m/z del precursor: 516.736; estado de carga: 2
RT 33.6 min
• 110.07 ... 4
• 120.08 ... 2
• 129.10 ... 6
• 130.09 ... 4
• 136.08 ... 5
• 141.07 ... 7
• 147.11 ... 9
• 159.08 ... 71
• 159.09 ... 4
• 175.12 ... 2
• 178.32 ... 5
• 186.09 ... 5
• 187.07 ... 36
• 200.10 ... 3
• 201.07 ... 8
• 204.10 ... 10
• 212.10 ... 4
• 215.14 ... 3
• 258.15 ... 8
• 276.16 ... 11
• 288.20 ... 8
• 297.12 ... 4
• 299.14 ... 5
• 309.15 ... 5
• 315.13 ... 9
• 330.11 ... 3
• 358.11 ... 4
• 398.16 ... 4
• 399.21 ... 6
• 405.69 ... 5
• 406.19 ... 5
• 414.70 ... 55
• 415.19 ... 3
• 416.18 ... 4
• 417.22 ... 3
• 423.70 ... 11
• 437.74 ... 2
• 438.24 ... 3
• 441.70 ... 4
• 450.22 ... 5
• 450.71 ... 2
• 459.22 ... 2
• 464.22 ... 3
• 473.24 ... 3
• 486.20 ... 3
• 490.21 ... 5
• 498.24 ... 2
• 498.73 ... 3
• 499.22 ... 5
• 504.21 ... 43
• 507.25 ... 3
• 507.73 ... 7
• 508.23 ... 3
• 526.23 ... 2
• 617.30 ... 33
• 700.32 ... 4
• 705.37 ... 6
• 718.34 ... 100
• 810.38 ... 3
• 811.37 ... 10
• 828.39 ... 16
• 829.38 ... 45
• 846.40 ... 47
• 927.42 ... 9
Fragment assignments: 129.10 y1-H2O, 130.09 y1-NH3, 147.11 y1, 159.08 a2, 187.07 b2, 200.10 internal AQ, 215.14 internal TL, 258.15 y2-H2O, 276.16 y2, 297.12 b3-H2O, 309.15 y4^2+, 315.13 b3, 330.11 internal C[Nethylmaleimide]E-CO, 358.11 internal C[Nethylmaleimide]E, 398.16 b4-H2O, 414.70 y6-H2O^2+, 415.19 y6-NH3^2+, 416.18 b4, 423.70 y6^2+, 450.22 y7-H2O^2+, 450.71 y7-NH3^2+, 459.22 y7^2+, 486.20 y3-H2O, 504.21 y3, 507.73 parent-H2O^2+, 508.23 parent-NH3^2+, 617.30 y4, 718.34 y5, 828.39 y6-H2O, 829.38 y6-NH3, 846.40 y6
Leading candidate: DAQTLC[Nethylmaleimide]EK (confidence 0.65); else DAQTIC[Nethylmaleimide]EK (confidence 0.35)
The sequence fits with Ile and with Leu.

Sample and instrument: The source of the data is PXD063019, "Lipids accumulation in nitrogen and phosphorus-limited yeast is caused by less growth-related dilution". Species listed for the study: Yarrowia lipolytica and Rhodotorula toruloides. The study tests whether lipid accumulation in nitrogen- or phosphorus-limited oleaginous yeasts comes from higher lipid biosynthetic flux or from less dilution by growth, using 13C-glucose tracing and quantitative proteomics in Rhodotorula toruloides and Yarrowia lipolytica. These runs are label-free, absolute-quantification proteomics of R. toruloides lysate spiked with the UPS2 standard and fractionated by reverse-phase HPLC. Sample conditions: strain: IFO0880; material: cells; method: label-free data-dependent acquisition, Orbitrap Fusion Lumos. Digestion was done with trypsin. Fragment ions were generated by HCD.